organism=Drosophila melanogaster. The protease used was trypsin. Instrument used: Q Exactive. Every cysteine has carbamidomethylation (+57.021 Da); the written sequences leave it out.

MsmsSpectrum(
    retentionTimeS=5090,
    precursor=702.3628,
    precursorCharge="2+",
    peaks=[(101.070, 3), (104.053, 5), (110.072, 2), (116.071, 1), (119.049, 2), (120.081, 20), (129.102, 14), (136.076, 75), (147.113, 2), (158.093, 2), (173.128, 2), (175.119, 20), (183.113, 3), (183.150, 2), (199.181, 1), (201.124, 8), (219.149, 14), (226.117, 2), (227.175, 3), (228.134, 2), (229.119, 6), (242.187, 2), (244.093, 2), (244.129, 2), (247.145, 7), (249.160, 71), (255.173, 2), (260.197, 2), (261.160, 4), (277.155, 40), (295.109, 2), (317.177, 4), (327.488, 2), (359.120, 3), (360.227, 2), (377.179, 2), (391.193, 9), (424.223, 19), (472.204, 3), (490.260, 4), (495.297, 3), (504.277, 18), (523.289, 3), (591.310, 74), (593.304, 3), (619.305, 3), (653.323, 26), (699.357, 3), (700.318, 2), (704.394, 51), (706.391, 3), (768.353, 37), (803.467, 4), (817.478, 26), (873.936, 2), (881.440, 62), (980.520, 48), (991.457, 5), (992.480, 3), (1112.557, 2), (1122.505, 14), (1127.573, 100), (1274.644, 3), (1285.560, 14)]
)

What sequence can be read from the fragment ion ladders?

The 2+ precursor ion, m/z 702.3628, has neutral mass 1402.711 Da.

y-ion ladder, read starting at the C-terminus, from H2O plus a proton (19.018):
y1 175.119: +156.101 = R
y3 377.179: +202.060 = perhaps A + M, or D + S (order unknown)
y4 490.260: +113.081 = L/I
y5 653.323: +163.063 = Y
y6 768.353: +115.030 = D
y7 881.440: +113.087 = L/I
y8 980.520: +99.080 = V
y9 1127.573: +147.053 = F
MH+ minus the last y ion: 276.15 = perhaps L/I + Y (order unknown)

Starting from a proton (1.007), the b series reads from the N-terminus:
b2 277.155: +276.148 = perhaps L/I + Y (order unknown)
b3 424.223: +147.068 = F
b4 523.289: +99.066 = V

Result: <gap 276.148>FVLDYL<gap 202.060>R, incomplete where a mass is shown. L = Leu or Ile.

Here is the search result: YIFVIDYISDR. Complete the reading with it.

YI weighs 276.147, for the gap of 276.148.
SD weighs 202.059, for the gap of 202.060.
The whole peptide comes to 1402.713 Da, against 1402.711 measured.

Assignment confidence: confident
Peak annotations: F immonium at 120.081 | Y immonium at 136.076 | y1-NH3 at 158.093 | internal IS-CO at 173.128 | y1 at 175.119 | internal IS-H2O at 183.113 | internal IS at 201.124 | internal FV-CO at 219.149 | internal ID at 229.119 | internal FV at 247.145 | a2 at 249.160 | internal IF at 261.160 | b2 at 277.155 | internal IFV at 360.227 | y3 at 377.179 | b3 at 424.223 | y4 at 490.260 | a4 at 495.297 | b4 at 523.289 | y5 at 653.323 | y6 at 768.353 | y7 at 881.440 | y8 at 980.520 | y9 at 1127.573